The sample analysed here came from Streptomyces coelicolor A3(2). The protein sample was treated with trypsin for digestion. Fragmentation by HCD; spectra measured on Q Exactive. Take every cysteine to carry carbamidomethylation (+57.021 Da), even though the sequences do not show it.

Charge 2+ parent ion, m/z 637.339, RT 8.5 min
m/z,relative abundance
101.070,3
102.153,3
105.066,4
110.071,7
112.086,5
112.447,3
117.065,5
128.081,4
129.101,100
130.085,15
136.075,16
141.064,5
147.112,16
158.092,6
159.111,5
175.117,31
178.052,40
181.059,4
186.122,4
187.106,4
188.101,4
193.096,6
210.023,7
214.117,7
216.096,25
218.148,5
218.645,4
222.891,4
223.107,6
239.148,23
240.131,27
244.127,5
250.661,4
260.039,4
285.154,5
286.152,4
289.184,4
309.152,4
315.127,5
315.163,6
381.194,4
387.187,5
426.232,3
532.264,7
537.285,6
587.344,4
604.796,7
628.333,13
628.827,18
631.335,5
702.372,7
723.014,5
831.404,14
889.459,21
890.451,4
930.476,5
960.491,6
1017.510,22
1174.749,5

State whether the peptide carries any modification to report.
No modifications to list.

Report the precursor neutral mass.
First m/z − 1.00728, then × 2: 1272.663 Da.

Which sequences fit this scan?
QKSVEAVNEAAK
ID confidence: 0.99
Lower-ranked matches: none

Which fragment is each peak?
101.07	a1
129.10	y1-H2O
130.09	y1-NH3
147.11	y1
218.15	y2
239.15	b2-H2O
240.13	b2-NH3
285.15	AVN internal
289.18	y3
315.13	NEA internal
426.23	b4-NH3
532.26	y5
628.33	prec-H2O^2
628.83	prec-NH3^2
631.34	y6
702.37	y7
831.40	y8
930.48	y9
1017.51	y10